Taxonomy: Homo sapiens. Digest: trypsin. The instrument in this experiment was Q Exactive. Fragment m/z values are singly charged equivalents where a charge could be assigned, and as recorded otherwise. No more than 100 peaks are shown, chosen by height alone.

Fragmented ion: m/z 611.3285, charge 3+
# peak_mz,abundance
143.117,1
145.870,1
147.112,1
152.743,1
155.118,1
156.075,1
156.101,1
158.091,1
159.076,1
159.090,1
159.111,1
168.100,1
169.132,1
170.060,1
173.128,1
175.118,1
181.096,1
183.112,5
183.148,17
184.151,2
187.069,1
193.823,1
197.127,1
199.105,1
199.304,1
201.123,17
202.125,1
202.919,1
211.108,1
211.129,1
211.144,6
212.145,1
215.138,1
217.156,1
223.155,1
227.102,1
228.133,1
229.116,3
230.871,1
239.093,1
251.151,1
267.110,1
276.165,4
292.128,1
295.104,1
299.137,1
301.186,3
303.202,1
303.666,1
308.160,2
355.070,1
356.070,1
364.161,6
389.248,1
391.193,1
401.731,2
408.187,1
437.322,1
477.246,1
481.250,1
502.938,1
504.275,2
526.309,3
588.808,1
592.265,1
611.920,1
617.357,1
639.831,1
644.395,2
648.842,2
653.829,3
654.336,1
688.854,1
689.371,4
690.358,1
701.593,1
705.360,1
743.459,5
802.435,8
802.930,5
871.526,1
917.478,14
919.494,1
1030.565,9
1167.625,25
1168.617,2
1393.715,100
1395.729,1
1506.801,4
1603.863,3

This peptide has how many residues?
Peptide length = 15 residues.

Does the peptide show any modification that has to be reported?
No, nothing to report.

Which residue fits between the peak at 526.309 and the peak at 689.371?
Measured gap 163.062 versus residue mass 163.063: a match to tyrosine (Y).

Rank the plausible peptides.
EVPIPEHIDIYHLTR (prob. 99%)

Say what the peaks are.
158.091 (y1-17) | 169.132 (int. VP-28) | 175.118 (y1) | 183.148 (int. PI-28) | 184.151 (int. PI-28 13C) | 197.127 (int. VP) | 199.105 (int. PE-28) | 201.123 (a2) | 202.125 (a2 13C) | 211.108 (b2-18) | 211.144 (int. PI) | 212.145 (int. PI 13C) | 215.138 (int. LT) | 223.155 (int. HI-28) | 227.102 (int. PE) | 229.116 (b2) | 251.151 (int. HI) | 267.110 (int. EH) | 276.165 (y2) | 308.160 (b3-18) | 364.161 (int. PEH) | 389.248 (y3) | 401.731 (y6^2) | 477.246 (int. IPEH) | 502.938 (y12^3) | 526.309 (y4) | 639.831 (y10-18^2) | 648.842 (y10^2) | 653.829 (b11^2) | 654.336 (b11^2 13C) | 688.854 (y11-17^2) | 689.371 (y5) | 802.435 (y13^2) | 802.930 (y13^2 13C) | 917.478 (y7) | 1030.565 (y8) | 1167.625 (y9) | 1393.715 (y11) | 1506.801 (y12) | 1603.863 (y13)